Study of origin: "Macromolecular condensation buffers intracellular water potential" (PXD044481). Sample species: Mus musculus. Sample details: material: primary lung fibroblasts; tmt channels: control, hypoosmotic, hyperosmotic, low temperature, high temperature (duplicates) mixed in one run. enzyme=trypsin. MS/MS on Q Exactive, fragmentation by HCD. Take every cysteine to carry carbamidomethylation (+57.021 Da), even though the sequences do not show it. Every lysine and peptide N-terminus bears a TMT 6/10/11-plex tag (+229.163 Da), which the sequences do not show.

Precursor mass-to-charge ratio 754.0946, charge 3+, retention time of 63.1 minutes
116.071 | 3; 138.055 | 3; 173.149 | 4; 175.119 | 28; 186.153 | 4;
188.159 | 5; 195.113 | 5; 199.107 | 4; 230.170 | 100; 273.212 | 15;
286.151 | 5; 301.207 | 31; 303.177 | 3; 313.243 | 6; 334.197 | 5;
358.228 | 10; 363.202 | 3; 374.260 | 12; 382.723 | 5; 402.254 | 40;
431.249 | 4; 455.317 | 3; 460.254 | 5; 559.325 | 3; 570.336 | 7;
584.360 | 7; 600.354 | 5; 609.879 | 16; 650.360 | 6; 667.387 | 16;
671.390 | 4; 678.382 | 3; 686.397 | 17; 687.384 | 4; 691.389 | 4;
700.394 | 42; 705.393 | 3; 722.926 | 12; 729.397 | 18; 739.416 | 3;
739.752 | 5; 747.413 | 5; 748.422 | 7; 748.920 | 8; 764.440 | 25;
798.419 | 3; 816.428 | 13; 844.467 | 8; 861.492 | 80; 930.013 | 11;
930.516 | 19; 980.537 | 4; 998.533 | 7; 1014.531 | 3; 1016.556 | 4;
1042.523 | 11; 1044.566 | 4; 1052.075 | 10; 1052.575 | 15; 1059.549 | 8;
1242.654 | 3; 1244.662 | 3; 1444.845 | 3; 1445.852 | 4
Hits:
* ATPTESPEKPPPPAVQR (confidence 0.99)
Formula: C95[13C]8H168N24[15N]2O30
Calculated monoisotopic mass: 2259.2629 Da
Error: -0.4 ppm
Protein match: Uncharacterized protein C1orf198 homolog (Q8C3W1)
Protein positions: 273-289
Peak identities:
175.119,y(1)
195.113,int. PP
199.107,int. TP
230.170,cleaved tag
273.212,a(1)
286.151,y(2)-NH3
301.207,b(1)
303.177,y(2)
334.197,y(6)^2
363.202,int. PPPA
374.260,a(2)
382.723,y(7)^2
402.254,b(2)
431.249,y(8)^2
455.317,int. KP
460.254,int. PPPPA
559.325,int. PPPPAV
570.336,y(5)
584.360,int. PEK
600.354,b(4)
609.879,y(9)^2
650.360,y(6)-NH3
667.387,y(6)
671.390,int. SPEK
691.389,b(9)-H2O^2
700.394,b(9)^2
722.926,y(11)^2
729.397,b(5)
747.413,y(7)-NH3
748.422,p-NH3^3
748.920,b(10)^2
764.440,y(7)
798.419,b(6)-H2O
816.428,b(6)
844.467,y(8)-NH3
861.492,y(8)
930.013,b(14)^2
930.516,b(14)^2 iso1
980.537,y(16)^2
1014.531,a(8)
1042.523,b(8)
1444.845,y(11)
1445.852,y(11) iso1